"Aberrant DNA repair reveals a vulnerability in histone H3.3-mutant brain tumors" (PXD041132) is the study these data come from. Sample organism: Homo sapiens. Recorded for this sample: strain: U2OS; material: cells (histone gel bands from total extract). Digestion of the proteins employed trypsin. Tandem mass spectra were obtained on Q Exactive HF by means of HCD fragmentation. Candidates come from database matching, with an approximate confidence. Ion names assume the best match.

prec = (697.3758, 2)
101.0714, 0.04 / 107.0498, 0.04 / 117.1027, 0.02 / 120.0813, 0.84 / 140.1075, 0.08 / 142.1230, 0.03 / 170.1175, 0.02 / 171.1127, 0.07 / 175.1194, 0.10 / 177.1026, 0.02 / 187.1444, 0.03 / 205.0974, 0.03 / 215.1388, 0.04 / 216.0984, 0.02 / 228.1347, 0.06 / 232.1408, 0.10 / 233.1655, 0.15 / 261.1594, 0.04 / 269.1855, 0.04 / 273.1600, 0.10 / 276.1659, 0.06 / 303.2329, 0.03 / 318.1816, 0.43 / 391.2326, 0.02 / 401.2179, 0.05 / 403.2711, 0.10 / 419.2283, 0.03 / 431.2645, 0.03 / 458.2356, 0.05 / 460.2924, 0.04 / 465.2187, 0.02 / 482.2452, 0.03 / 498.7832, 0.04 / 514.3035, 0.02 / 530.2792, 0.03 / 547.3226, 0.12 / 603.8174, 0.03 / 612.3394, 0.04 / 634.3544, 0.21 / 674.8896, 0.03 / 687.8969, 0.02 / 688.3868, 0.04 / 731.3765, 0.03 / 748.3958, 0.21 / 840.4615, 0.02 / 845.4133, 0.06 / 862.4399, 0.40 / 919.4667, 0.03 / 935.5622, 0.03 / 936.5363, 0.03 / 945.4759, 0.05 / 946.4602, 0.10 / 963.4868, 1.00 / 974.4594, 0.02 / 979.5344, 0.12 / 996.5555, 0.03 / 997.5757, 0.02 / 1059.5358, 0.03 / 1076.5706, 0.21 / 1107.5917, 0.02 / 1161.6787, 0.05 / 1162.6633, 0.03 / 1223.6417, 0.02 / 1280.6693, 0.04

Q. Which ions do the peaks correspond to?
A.
175.12: y1
276.17: y2
460.29: y3
547.32: y4
634.35: y5
748.40: y6
862.44: y7
963.49: y8
482.25: y8++
1076.57: y9
1223.64: y10
1280.67: y11
171.11: b2
318.18: b3
431.26: b4
731.38: y6-NH3
845.41: y7-NH3
945.48: y8-H2O
946.46: y8-NH3
1059.54: y9-NH3
530.28: y9-NH3++
603.82: y10-NH3++
514.30: b5-H2O
403.27: a4
177.10: int. GF-CO
187.14: int. IT-CO
205.10: int. GF
215.14: int. IT
216.10: int. TN
233.17: int. FI-CO
261.16: int. FI
419.23: int. GFIT
120.08: imm(F)

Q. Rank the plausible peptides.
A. LGFITNNSSK[+56.0262]TR (0.90)

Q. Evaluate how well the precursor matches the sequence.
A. Theoretical m/z = 697.3753, thus error = +0.7 ppm.